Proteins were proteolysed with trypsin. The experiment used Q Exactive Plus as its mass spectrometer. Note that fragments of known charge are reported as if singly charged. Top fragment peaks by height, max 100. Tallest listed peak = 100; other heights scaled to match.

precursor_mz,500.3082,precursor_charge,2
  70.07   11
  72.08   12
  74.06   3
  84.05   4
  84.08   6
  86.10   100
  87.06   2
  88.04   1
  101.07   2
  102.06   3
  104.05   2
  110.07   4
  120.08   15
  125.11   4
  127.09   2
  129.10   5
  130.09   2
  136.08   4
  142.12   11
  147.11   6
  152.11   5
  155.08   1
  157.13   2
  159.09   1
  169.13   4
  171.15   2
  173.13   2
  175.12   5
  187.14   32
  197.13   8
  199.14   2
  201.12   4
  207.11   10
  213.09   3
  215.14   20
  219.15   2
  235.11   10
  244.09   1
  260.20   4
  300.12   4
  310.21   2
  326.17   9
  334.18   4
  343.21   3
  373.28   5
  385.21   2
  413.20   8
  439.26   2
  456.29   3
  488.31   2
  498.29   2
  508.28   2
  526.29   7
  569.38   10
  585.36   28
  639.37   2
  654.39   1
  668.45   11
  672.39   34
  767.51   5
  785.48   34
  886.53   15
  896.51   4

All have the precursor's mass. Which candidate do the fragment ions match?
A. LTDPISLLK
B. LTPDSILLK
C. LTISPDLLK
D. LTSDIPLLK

C, that is, LTISPDLLK. Tally of matched b and y ions: 6 for A, 6 for B, 9 for C and 6 for D.

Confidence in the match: 0.99
Interpreted peaks:
y1: 147.11
y2: 260.20
y3: 373.28
y4: 488.31
y5: 585.36
y6: 672.39
y7: 785.48
y8: 886.53
b2: 215.14
y1-18: 129.10
y1-17: 130.09
y6-18: 654.39
b2-18: 197.13
b3-18: 310.21
a2: 187.14
internal IS-28: 173.13
internal IS: 201.12
internal PD: 213.09
internal SPD: 300.12
internal PDL: 326.17
internal ISPD: 413.20
internal PDLL: 439.26
immonium P: 70.07
immonium T: 74.06
immonium K-17: 84.08
immonium L/I: 86.10
immonium D: 88.04